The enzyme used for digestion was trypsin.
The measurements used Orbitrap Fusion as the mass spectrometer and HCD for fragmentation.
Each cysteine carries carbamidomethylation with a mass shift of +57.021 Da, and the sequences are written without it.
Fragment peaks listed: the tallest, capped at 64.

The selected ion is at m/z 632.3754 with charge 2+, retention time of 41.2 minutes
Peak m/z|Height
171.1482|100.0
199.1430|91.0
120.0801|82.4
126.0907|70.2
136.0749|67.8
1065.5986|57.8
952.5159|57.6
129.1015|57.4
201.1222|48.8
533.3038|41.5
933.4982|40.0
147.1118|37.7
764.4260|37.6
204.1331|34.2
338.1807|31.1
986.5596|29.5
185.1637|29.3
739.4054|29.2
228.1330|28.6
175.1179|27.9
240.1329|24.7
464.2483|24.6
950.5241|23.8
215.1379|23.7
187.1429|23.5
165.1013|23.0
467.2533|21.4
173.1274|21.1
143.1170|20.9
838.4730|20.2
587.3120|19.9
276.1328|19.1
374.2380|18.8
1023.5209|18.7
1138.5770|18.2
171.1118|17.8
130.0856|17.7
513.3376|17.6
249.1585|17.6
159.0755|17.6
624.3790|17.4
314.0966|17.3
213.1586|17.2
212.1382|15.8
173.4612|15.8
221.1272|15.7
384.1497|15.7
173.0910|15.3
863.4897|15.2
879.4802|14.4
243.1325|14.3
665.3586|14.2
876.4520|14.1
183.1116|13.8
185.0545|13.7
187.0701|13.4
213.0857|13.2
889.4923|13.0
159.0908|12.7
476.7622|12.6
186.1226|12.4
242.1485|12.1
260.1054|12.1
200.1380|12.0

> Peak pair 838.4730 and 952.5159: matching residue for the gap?
A residue mass of 114.0429, that of asparagine (N), matches the observed gap of 114.0429.

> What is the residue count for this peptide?
12 residues long.

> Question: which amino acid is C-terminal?
K, that is, lysine.

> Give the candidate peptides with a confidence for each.
VVINVDHLGLGK
Reliability: secure, 99%

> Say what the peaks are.
- y1, 147.1118
- y2, 204.1331
- y4, 374.2380
- y6, 624.3790
- y7, 739.4054
- y8, 838.4730
- y9, 952.5159
- y9++, 476.7622
- y10, 1065.5986
- y10++, 533.3038
- b2, 199.1430
- y1-H2O, 129.1015
- y1-NH3, 130.0856
- y2-H2O, 186.1226
- a2, 171.1482
- int(GLG), 228.1330